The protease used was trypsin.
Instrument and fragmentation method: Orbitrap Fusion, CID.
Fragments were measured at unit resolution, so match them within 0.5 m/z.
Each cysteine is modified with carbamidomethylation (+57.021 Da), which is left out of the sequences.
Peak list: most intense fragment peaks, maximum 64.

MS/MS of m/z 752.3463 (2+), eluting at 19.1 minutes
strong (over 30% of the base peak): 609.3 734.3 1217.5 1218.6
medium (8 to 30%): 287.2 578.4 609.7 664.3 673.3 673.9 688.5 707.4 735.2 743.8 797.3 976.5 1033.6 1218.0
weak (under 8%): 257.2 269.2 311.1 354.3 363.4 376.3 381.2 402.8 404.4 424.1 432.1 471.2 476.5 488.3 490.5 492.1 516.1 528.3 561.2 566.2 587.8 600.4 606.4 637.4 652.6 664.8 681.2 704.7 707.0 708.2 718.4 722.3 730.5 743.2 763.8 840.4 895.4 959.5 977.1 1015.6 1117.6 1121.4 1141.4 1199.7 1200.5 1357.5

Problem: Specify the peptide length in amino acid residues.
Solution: 16 residues long.

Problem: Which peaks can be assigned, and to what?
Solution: 269.2 = b3-H2O, 287.2 = b3, 363.4 = y3, 471.2 = b5, 492.1 = y4, 528.3 = b6, 609.3 = y13++, 664.3 = y14-H2O++, 673.3 = y14++, 707.4 = y7, 797.3 = b9, 959.5 = y10-NH3, 976.5 = y10, 1015.6 = y11-H2O, 1033.6 = y11, 1141.4 = b13, 1199.7 = y13-H2O, 1217.5 = y13, 1357.5 = b15

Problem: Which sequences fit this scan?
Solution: SAQPSGPTAGASESEK (prob. 99%)

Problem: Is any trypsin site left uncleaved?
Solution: None were missed.

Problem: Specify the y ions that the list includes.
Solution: y3, y4, y7, y10, y11, y13 and y14.